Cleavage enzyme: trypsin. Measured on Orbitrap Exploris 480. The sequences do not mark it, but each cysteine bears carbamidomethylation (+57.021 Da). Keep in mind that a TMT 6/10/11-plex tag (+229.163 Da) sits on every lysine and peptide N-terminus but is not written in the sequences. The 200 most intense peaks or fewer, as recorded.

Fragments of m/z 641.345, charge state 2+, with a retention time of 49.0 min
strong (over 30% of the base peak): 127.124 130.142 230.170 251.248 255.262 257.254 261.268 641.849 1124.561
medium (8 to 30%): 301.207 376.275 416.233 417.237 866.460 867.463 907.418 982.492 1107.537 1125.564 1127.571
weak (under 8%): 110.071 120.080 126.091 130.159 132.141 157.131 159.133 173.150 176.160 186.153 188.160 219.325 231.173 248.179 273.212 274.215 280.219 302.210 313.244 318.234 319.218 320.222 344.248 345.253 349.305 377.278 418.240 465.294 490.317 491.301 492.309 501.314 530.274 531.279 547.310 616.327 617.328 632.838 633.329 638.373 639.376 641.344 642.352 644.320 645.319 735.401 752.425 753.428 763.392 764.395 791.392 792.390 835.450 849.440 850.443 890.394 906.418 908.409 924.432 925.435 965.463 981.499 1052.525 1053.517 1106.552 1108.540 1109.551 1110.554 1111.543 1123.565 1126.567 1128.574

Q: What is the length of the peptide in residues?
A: Residues: 7.

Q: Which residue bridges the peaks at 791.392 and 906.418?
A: That is a gap of 115.026, so it matches asparagine (N) with deamidation (residue mass 115.027).

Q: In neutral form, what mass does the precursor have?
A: By the relation M = (m/z − 1.00728) × 2, M is 1280.675 Da.

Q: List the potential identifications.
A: ADNNFN[Deamidated]K
Match probability: 99%

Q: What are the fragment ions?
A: y1 at 376.275, y2 at 491.301, y3 at 638.373, y4 at 752.425, y5 at 866.460, y6 at 981.499, b1 at 301.207, b2 at 416.233, b3 at 530.274, b4 at 644.320, b5 at 791.392, b6 at 906.418, y4-NH3 at 735.401, y5-NH3 at 849.440, a1 at 273.212, a4 at 616.327, a5 at 763.392, p-NH3 2+ at 632.838, p 2+ at 641.344, imm F at 120.080, whole tag at 230.170, reporter ion at 127.124, reporter ion at 130.142, whole tag M+1 at 231.173, a1 M+1 at 274.215, b1 M+1 at 302.210, y1 M+1 at 377.278, b2 M+1 at 417.237, b2 M+2 at 418.240, y2 M+1 at 492.309, b3 M+1 at 531.279, a4 M+1 at 617.328, y3 M+1 at 639.376, b4 M+1 at 645.319, y4 M+1 at 753.428, a5 M+1 at 764.395, y5-NH3 M+1 at 850.443, y5 M+1 at 867.463